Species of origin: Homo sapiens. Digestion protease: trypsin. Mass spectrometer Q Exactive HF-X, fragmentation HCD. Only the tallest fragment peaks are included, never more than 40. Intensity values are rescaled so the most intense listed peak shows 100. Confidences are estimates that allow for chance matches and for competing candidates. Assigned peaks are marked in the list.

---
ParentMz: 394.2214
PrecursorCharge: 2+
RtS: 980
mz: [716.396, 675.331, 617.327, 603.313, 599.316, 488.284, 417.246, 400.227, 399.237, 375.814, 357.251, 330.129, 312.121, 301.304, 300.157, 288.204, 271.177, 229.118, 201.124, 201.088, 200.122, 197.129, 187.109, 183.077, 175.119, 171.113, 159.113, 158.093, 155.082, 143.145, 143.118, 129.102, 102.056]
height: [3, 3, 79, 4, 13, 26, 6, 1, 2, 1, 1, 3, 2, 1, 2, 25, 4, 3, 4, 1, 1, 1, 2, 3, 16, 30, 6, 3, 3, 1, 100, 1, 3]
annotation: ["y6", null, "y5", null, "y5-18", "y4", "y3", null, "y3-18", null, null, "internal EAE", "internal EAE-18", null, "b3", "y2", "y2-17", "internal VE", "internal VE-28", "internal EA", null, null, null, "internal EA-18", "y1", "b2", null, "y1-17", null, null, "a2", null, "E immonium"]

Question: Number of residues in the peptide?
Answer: Number of residues: 7.

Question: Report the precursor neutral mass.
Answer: 786.428 Da, found by subtracting 1.00728 from the m/z and multiplying the difference by 2.

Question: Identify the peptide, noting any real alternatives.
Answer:
1. AVEAELR, probability 99%